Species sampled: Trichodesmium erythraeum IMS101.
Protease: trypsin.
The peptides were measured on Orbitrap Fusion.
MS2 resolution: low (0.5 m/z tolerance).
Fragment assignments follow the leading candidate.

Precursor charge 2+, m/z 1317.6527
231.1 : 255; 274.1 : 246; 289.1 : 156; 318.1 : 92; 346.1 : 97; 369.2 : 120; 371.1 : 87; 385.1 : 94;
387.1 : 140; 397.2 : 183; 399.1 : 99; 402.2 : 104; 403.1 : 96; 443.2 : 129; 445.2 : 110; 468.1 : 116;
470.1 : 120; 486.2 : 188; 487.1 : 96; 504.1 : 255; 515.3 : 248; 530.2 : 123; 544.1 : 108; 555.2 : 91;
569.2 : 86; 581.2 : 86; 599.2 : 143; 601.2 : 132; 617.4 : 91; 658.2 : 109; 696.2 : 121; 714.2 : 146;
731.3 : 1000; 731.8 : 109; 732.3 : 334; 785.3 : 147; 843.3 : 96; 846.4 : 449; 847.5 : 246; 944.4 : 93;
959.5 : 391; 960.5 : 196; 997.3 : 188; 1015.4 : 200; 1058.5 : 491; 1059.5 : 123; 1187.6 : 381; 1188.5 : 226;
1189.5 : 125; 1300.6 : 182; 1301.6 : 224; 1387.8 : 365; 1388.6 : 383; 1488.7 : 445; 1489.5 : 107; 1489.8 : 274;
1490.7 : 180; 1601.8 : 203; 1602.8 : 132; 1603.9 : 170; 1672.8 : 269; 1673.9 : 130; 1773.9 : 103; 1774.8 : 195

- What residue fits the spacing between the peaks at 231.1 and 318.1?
  Measured gap 87.0 versus residue mass 87.0: a match to serine (S).

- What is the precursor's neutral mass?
  The expression (m/z − 1.00728) × 2 evaluates to 2633.291 Da.

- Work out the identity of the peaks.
  231.1 -> b(2); 289.1 -> y(2); 318.1 -> b(3); 385.1 -> y(3)-17; 402.2 -> y(3); 486.2 -> b(5)-18; 504.1 -> b(5); 515.3 -> y(4); 599.2 -> b(6)-18; 617.4 -> b(6); 714.2 -> b(7)-18; 731.3 -> y(6); 843.3 -> b(8)-18; 846.4 -> y(7); 847.5 -> y(7) iso1; 944.4 -> b(9)-18; 959.5 -> y(8); 960.5 -> y(8) iso1; 1015.4 -> b(10)-18; 1058.5 -> y(9); 1059.5 -> y(9) iso1; 1187.6 -> y(10); 1188.5 -> y(10) iso1; 1300.6 -> y(11); 1387.8 -> y(12); 1388.6 -> y(12) iso1; 1488.7 -> y(13); 1601.8 -> y(14); 1602.8 -> y(14) iso1; 1672.8 -> y(15); 1673.9 -> y(15) iso1; 1773.9 -> y(16)

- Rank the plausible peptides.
  * TESGEIDETALTSLEVIDSELINR - 0.99